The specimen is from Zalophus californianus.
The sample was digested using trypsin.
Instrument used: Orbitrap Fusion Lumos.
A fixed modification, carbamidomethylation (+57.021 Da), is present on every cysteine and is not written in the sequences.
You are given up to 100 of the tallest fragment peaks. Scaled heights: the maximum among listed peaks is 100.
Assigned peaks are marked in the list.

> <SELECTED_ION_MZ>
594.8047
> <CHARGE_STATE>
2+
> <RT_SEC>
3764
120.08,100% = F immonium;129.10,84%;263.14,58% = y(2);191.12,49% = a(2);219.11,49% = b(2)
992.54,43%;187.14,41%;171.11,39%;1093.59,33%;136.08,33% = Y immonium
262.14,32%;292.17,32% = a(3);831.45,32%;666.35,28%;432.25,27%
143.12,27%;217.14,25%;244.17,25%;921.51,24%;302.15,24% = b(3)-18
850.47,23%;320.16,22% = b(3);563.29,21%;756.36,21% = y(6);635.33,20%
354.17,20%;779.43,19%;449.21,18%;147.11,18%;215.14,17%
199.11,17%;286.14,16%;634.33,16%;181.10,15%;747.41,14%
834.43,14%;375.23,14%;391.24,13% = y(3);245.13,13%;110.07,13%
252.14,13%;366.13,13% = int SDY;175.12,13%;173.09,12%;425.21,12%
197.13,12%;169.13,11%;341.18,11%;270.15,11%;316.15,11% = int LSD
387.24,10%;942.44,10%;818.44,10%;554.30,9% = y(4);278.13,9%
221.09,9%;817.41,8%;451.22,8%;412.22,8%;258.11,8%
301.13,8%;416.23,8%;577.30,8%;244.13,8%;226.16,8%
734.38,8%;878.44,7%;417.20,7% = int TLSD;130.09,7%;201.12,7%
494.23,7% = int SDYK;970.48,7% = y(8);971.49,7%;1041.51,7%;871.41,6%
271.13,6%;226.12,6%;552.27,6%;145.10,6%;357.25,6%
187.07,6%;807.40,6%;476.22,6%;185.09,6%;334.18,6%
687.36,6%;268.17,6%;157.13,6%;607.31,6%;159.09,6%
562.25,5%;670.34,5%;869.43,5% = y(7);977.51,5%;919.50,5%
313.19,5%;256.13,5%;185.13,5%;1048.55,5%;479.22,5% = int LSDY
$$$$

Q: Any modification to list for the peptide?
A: No, there is none to report.

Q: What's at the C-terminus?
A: That is phenylalanine (F).

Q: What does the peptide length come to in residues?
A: Its length is 10 residues.

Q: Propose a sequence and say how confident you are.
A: FATLSDYKPF
Confidence: 0.99

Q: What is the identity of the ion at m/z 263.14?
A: Assignment for m/z 263.14: y(2), i.e. the last 2 residues (PF), charge 1+.

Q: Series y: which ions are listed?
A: y2, y3, y4, y6, y7 and y8.

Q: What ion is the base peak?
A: The signal at m/z 120.08 corresponds to F immonium, namely the immonium ion of phenylalanine.

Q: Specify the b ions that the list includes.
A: b2 and b3.